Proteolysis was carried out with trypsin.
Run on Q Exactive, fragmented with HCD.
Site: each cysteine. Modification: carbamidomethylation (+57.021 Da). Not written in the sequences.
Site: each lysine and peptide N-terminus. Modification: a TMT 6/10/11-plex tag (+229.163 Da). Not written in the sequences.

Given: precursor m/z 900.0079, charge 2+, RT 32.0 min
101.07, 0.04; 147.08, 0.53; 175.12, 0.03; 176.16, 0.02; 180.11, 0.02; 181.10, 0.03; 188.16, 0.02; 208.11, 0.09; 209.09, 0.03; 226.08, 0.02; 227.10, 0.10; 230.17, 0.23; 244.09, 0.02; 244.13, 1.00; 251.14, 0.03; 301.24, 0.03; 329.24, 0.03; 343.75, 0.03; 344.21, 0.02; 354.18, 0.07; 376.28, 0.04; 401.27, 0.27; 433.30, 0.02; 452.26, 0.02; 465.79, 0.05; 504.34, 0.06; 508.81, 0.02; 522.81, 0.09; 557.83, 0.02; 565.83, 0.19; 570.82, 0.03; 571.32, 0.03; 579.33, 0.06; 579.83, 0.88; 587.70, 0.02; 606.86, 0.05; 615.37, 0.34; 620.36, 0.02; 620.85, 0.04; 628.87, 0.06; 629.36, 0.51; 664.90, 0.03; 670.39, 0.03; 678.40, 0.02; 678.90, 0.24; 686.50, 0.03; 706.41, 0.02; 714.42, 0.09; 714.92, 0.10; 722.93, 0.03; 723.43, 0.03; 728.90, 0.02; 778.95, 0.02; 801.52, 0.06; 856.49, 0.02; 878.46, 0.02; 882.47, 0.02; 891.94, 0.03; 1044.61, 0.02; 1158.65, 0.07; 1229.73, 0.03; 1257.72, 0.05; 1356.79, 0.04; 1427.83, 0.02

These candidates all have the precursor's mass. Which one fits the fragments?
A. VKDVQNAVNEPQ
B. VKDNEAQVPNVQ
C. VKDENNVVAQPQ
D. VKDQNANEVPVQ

C. Ion types: b and y; matched: 5 for A, 5 for B, 14 for C and 6 for D.

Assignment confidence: 99%
Marked peaks: 101.07: imm(Q); 147.08: y1; 226.08: int. EN-H2O; 227.10: y2-NH3; 230.17: cleaved tag; 244.09: int. EN; 244.13: y2; 301.24: a1; 329.24: b1; 354.18: y3-H2O; 570.82: b6-H2O^2; 571.32: b6-NH3^2; 579.83: b6^2; 620.36: b7-H2O^2; 620.85: b7-NH3^2; 629.36: b7^2; 670.39: b8-NH3^2; 678.90: b8^2; 686.50: b2; 714.42: b9^2; 714.92: b9^2+i; 801.52: b3; 1044.61: b5; 1158.65: b6; 1229.73: a7; 1257.72: b7; 1356.79: b8; 1427.83: b9